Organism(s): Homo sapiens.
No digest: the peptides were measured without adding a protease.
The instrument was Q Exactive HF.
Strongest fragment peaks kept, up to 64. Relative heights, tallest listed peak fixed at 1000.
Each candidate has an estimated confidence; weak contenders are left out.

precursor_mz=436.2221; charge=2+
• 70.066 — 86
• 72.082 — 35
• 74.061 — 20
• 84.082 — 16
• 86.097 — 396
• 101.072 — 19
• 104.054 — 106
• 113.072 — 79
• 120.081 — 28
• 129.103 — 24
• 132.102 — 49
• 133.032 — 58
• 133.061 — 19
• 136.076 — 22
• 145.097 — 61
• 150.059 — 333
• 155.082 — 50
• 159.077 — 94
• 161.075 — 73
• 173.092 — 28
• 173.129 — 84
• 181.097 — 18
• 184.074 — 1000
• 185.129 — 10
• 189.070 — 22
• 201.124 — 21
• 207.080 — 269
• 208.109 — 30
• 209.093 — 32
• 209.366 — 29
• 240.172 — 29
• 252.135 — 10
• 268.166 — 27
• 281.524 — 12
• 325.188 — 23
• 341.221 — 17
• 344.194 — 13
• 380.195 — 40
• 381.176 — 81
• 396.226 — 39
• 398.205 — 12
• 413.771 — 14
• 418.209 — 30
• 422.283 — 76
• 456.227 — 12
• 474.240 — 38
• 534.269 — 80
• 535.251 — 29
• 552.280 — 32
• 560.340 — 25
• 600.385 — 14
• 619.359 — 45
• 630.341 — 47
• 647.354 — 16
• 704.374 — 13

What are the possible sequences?
QPATPGLGM - confident

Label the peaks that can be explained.
70.066 P immonium; 74.061 T immonium; 86.097 L/I immonium; 101.072 a1; 104.054 M immonium; 145.097 internal-AT-CO; 150.059 y1; 155.082 internal-PG; 173.092 internal-AT; 189.070 y2-H2O; 207.080 y2; 208.109 b2-H2O; 209.093 b2-NH3; 268.166 internal-PGL; 325.188 internal-PGLG; 380.195 b4-H2O; 381.176 b4-NH3; 398.205 b4; 474.240 y5; 534.269 b6-H2O; 535.251 b6-NH3; 552.280 b6; 647.354 b7-H2O; 704.374 b8-H2O

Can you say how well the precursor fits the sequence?
By calculation the m/z is 436.2207, which means an error of +3.1 ppm.

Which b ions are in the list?
b4 and b6.

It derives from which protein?
Transmembrane emp24 domain-containing protein 9 (TMED9, Q9BVK6), residues 77 to 85.